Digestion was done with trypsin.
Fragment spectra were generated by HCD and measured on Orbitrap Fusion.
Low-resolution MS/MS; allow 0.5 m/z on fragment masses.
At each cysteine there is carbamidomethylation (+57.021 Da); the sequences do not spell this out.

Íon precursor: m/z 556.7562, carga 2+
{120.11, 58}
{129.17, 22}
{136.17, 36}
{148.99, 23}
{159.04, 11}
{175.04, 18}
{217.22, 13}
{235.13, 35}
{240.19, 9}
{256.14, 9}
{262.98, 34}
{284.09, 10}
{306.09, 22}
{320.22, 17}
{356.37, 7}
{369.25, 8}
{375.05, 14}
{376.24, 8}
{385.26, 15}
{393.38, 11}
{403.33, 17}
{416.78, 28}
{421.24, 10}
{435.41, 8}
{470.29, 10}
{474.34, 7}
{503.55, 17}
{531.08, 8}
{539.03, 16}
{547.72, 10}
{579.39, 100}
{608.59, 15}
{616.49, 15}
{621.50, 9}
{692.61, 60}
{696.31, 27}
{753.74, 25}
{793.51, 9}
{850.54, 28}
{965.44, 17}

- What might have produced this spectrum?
  1. FDGTIGSEMR | high

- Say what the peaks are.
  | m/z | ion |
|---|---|
| 175.04 | y1 |
| 306.09 | y2 |
| 435.41 | y3 |
| 579.39 | y5 |
| 692.61 | y6 |
| 793.51 | y7 |
| 850.54 | y8 |
| 965.44 | y9 |
| 262.98 | b2 |
| 320.22 | b3 |
| 421.24 | b4 |
| 474.34 | y9-H2O(2+) |
| 403.33 | b4-H2O |
| 235.13 | a2 |
| 547.72 | prec-H2O(2+) |

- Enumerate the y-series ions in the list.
  y1, y2, y3, y5, y6, y7, y8 and y9.